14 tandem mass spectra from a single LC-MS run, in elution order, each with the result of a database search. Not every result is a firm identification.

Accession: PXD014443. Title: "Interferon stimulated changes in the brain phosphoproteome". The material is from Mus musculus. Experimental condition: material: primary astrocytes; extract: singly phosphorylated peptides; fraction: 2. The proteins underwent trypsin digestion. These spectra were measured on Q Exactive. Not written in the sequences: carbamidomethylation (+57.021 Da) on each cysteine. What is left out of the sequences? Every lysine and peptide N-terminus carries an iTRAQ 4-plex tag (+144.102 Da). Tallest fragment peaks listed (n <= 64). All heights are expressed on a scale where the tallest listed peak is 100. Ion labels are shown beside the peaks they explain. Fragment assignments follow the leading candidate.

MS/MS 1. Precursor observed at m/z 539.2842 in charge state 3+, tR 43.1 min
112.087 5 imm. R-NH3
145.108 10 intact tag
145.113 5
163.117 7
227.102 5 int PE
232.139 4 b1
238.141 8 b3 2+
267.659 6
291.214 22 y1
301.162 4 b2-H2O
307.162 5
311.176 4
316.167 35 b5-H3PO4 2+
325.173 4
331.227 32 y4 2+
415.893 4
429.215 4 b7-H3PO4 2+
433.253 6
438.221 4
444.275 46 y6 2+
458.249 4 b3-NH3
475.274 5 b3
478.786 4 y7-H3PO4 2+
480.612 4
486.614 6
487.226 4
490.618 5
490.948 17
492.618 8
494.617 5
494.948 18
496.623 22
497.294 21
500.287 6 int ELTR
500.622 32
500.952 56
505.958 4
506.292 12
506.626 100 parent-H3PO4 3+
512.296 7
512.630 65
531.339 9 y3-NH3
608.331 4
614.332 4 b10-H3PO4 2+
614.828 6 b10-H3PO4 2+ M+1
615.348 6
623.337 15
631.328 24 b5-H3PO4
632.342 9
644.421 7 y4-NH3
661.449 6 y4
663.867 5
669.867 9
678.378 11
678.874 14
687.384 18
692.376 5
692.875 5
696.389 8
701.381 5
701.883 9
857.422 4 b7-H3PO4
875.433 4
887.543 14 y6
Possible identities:
#1 SSRSS[Phospho]PELTRK | 99%
Molecular formula: C58[13C]6H115N20[15N]2O24P; Theoretical neutral mass: 1614.8334 Da; Bonds covered: 5 of 10

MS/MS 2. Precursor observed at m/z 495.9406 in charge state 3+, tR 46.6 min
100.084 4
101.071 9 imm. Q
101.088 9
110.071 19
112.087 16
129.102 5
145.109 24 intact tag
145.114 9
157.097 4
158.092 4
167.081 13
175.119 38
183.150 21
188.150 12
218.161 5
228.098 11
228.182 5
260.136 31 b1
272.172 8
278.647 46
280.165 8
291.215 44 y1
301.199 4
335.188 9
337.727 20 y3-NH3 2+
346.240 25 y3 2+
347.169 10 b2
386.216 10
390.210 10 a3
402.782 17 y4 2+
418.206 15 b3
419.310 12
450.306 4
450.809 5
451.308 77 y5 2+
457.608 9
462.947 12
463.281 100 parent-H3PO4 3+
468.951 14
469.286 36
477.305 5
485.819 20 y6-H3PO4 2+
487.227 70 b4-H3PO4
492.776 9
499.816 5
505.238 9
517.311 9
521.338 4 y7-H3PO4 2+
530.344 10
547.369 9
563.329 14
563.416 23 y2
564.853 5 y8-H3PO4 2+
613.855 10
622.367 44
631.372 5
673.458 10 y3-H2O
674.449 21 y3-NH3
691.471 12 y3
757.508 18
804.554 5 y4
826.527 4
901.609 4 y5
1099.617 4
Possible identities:
#1 DSAS[Phospho]PIQKK | 99%
Molecular formula: C53[13C]9H109N15[15N]3O21P; Theoretical neutral mass: 1484.7965 Da; Bonds covered: 8 of 8

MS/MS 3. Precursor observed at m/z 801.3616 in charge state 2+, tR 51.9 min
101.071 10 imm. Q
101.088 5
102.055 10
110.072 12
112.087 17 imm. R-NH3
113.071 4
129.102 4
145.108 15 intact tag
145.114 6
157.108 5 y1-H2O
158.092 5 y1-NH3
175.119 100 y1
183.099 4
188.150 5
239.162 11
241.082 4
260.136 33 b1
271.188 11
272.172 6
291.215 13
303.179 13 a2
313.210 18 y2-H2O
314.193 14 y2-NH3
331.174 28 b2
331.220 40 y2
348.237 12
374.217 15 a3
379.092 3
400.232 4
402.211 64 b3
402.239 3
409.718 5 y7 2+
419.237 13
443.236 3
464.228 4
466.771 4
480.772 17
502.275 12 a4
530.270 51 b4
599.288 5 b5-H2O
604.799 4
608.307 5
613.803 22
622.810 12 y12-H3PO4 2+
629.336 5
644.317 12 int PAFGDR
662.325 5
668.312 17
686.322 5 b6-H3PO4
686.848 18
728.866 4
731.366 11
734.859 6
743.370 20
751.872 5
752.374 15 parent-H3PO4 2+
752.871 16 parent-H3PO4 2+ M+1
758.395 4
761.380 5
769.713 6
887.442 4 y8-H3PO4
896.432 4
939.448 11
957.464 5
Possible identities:
#1 DAAQSS[Phospho]PAFGDRR | 85%
#2 DAAQS[Phospho]SPAFGDRR | 10%
The fragments leave the site open.
Molecular formula: C60[13C]3H101N21[15N]O25P; Theoretical neutral mass: 1600.7117 Da; Bonds covered: 7 of 12

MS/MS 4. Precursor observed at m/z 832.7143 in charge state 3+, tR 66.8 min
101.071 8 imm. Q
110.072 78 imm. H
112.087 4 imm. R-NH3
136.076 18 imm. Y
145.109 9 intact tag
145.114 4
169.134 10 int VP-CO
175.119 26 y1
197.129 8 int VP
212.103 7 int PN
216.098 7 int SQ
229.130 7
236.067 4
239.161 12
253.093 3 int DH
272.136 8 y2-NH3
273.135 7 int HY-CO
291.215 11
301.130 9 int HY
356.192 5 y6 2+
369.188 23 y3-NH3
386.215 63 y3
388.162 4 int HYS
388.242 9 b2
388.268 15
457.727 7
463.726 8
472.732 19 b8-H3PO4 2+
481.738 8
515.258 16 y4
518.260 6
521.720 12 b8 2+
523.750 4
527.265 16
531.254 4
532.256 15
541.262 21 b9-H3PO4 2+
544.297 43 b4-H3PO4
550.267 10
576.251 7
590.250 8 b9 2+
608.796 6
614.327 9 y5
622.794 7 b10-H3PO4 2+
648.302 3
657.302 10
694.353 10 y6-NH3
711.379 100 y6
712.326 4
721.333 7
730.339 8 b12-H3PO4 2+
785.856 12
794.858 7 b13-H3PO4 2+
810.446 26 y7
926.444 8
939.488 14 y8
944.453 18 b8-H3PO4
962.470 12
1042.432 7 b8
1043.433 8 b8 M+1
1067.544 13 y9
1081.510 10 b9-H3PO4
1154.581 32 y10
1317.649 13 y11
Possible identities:
#1 SRSS[Phospho]PSTDHYSQEVPVEPNR | 75%
#2 SRS[Phospho]SPSTDHYSQEVPVEPNR | 15%
#3 SRSSPS[Phospho]TDHYSQEVPVEPNR | 5%
The fragments leave the site open.

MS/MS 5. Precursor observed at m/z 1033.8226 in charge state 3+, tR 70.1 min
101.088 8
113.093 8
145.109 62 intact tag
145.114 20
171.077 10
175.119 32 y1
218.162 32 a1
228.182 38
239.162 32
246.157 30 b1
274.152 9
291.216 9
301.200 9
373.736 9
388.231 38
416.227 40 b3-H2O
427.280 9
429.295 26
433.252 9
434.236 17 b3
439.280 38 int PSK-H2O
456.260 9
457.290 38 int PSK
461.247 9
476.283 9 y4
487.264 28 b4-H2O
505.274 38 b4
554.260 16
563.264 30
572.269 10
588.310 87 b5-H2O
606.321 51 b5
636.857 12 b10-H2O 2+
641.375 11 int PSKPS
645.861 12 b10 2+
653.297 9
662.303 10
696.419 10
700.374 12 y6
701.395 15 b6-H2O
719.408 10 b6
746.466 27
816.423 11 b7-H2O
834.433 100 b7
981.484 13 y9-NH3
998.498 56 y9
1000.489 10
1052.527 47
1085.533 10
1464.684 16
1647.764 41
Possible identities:
#1 TSTATIDPSKPSPESM[Oxidation]S[Phospho]PNSSHTLSR | 30%
#2 TSTATIDPS[Phospho]KPSPESM[Oxidation]SPNSSHTLSR | 25%
#3 TSTATIDPSKPS[Phospho]PESM[Oxidation]SPNSSHTLSR | 20%
#4 TSTATIDPSKPSPES[Phospho]M[Oxidation]SPNSSHTLSR | 15%
The fragments leave the site open.

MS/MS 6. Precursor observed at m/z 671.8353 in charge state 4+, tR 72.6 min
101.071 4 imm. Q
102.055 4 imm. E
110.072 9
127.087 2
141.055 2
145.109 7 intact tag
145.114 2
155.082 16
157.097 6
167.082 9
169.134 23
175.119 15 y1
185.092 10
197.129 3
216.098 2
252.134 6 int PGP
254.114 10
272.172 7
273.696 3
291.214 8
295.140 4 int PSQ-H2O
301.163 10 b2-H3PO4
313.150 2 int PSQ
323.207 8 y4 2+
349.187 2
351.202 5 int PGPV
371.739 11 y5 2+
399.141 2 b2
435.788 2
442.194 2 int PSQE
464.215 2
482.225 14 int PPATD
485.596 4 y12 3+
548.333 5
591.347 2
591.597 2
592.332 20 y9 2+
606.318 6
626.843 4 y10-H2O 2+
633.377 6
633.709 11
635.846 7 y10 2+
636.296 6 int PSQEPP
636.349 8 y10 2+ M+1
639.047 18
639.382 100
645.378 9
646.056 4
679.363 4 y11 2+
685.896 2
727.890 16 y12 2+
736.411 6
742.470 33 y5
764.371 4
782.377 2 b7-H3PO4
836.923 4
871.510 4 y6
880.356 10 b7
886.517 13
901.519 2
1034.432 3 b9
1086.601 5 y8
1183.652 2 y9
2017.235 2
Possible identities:
#1 SS[Phospho]PPATDPGPVPSSPSQEPPTKR | 85%
#2 S[Phospho]SPPATDPGPVPSSPSQEPPTKR | 10%
The fragments leave the site open.
Molecular formula: C107[13C]6H183N30[15N]2O41P; Theoretical neutral mass: 2683.3098 Da; Bonds covered: 12 of 22

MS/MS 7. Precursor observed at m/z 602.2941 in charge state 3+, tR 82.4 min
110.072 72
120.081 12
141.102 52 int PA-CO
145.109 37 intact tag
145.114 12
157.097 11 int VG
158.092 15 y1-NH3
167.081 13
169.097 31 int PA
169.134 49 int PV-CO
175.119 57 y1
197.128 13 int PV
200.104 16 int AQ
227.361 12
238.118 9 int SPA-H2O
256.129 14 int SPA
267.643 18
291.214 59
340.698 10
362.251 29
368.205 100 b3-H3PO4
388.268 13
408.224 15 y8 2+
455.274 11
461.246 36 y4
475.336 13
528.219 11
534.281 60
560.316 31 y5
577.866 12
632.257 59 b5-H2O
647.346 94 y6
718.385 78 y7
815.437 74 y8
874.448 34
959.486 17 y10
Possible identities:
#1 GPS[Phospho]PSPVGSPASVAQSR | 95%
Molecular formula: C70[13C]3H122N22[15N]O28P; Theoretical neutral mass: 1803.8638 Da; Bonds covered: 7 of 16

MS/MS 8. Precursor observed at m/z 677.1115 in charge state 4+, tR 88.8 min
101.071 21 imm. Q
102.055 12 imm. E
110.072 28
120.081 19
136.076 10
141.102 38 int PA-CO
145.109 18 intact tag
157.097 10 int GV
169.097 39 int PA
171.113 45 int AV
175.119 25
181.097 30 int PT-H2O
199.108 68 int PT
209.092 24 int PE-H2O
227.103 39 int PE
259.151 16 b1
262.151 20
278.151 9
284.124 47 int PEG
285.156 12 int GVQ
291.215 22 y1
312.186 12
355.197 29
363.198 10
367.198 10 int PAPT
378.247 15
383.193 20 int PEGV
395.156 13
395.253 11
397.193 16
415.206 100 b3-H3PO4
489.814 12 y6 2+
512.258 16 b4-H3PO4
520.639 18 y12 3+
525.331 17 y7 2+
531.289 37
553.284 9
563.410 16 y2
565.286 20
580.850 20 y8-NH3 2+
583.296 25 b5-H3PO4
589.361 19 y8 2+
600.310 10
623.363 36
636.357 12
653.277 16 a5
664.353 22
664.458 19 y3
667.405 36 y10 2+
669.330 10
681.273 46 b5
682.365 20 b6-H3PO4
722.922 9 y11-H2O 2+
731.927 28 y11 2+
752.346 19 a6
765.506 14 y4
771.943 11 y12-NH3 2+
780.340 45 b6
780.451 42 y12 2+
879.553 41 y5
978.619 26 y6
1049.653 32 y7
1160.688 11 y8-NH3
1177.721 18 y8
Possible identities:
#1 NSS[Phospho]PAVPAPTPEGVQAVNTTKK | 80%
#2 NS[Phospho]SPAVPAPTPEGVQAVNTTKK | 20%
The fragments leave the site open.

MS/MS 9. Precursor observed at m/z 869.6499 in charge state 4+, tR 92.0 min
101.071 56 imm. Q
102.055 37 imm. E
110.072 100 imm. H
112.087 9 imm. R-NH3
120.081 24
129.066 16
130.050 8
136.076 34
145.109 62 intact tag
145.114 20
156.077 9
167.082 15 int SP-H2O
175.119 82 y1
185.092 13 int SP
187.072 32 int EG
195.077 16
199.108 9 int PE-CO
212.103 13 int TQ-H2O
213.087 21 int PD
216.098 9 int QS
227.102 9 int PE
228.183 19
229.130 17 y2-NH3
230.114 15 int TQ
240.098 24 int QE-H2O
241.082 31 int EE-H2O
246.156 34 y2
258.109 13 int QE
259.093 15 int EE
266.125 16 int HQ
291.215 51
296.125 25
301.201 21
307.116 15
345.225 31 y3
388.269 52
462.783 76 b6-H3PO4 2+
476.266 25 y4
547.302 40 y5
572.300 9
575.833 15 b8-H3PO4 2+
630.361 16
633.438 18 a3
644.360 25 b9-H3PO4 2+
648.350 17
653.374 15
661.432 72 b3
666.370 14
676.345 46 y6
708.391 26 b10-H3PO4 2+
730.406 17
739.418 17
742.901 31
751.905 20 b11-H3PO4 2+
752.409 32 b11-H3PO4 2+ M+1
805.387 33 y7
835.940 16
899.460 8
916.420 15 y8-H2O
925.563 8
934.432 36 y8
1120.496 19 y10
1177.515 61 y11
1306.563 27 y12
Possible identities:
#1 LMKPPS[Phospho]PEHQSPDTQQEGGEEEEAMVAR | 99%
Molecular formula: C136[13C]6H228N39[15N]2O54PS2; Theoretical neutral mass: 3474.5676 Da; Bonds covered: 12 of 27

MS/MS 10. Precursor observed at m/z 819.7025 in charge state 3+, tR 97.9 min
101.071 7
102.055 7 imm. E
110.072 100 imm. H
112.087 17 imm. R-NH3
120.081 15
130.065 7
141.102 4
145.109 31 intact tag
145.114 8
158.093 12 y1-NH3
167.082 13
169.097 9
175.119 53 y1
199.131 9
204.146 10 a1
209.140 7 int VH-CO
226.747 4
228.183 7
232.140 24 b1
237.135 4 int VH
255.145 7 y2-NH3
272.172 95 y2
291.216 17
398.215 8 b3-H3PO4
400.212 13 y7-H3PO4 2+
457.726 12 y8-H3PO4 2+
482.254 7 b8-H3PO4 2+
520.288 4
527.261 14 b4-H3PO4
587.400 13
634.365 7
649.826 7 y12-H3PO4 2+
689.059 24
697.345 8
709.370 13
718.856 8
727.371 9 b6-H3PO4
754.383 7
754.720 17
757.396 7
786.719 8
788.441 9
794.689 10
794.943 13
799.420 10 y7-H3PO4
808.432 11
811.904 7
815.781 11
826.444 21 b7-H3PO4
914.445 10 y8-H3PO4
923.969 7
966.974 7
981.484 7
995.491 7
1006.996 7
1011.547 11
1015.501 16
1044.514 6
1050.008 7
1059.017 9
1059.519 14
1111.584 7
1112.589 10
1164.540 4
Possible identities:
#1 SPS[Phospho]EISVHVGIDDTSRNS[Phospho]PR | 55%
#2 SPSEIS[Phospho]VHVGIDDTSRNS[Phospho]PR | 20%
#3 SPS[Phospho]EISVHVGIDDTS[Phospho]RNSPR | 10%
#4 SPS[Phospho]EISVHVGIDDT[Phospho]SRNSPR | 5%
The fragments leave the site open.

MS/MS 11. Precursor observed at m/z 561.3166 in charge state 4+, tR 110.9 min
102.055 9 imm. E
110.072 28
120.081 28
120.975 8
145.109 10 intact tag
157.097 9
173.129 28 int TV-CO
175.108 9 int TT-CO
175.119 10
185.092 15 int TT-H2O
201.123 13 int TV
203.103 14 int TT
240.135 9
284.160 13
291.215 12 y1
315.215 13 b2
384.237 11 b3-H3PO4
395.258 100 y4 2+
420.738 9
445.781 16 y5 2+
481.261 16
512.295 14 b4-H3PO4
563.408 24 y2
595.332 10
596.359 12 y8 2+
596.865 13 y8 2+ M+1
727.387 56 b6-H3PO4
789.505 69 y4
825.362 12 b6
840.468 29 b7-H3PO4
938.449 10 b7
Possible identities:
#1 GIS[Phospho]QTNLITTVTPEKK | 95%
Molecular formula: C87[13C]9H169N23[15N]3O32P; Theoretical neutral mass: 2241.2347 Da; Bonds covered: 8 of 15

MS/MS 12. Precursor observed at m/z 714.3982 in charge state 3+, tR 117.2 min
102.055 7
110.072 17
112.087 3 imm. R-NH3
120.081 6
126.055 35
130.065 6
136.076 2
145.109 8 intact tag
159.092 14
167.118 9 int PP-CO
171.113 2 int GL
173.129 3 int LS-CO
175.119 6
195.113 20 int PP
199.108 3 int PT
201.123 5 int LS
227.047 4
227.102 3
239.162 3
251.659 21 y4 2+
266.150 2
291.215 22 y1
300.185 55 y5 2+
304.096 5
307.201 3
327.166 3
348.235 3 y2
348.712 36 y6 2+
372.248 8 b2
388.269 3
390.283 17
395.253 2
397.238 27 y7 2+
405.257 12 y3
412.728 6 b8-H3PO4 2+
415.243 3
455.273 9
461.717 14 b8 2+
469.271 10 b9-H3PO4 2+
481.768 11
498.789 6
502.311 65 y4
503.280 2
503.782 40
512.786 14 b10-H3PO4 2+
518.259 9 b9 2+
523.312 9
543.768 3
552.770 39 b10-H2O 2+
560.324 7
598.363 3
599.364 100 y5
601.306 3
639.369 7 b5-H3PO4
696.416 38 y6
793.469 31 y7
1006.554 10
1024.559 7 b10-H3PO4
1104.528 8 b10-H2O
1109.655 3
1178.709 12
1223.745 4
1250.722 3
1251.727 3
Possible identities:
#1 ARPTS[Phospho]AGGLSLLPPPPGGK | 80%
#2 ARPT[Phospho]SAGGLSLLPPPPGGK | 20%
The fragments leave the site open.

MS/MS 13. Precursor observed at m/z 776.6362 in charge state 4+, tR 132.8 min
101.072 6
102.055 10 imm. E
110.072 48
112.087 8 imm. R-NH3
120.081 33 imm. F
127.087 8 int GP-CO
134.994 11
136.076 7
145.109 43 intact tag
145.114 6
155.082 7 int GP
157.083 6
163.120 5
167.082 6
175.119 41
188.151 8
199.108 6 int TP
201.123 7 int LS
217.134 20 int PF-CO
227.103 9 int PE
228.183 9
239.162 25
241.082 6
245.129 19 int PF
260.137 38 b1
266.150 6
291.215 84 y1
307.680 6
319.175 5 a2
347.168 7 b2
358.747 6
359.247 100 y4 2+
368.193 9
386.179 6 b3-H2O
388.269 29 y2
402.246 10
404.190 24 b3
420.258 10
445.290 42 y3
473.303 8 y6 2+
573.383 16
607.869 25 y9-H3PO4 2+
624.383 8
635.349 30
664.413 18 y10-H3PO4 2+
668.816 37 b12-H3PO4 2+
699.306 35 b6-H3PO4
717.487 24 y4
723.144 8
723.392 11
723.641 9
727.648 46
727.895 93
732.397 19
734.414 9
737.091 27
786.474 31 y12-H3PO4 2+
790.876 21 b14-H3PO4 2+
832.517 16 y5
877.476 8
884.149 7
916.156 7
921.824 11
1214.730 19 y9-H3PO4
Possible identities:
#1 DSGPES[Phospho]PGRTPEPFLSLS[Phospho]LDKGPK | 65%
#2 DSGPES[Phospho]PGRTPEPFLS[Phospho]LSLDKGPK | 25%
The fragments leave the site open.

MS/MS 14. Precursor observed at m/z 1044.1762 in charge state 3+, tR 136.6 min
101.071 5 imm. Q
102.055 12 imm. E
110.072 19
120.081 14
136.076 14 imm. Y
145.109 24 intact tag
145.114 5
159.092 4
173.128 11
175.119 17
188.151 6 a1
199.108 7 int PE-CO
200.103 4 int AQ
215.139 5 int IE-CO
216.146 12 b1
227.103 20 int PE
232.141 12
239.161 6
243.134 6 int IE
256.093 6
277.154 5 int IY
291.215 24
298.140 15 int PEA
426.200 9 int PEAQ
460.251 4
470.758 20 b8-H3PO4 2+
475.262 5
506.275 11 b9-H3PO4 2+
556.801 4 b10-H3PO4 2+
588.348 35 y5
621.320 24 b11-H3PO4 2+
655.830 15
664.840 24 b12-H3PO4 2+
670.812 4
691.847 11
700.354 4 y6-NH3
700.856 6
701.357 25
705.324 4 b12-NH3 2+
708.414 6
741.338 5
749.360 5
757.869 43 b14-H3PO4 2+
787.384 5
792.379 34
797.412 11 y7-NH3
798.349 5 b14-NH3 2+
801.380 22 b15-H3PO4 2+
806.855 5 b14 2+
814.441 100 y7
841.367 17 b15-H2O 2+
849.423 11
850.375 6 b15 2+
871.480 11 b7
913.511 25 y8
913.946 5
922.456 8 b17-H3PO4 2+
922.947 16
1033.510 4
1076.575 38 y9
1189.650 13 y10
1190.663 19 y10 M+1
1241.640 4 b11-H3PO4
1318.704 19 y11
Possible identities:
#1 AASVRQNS[Phospho]ATESADSIEIYVPEAQTRL | 95%
Molecular formula: C126[13C]3H213N37[15N]O50P; Theoretical neutral mass: 3129.5101 Da; Bonds covered: 10 of 26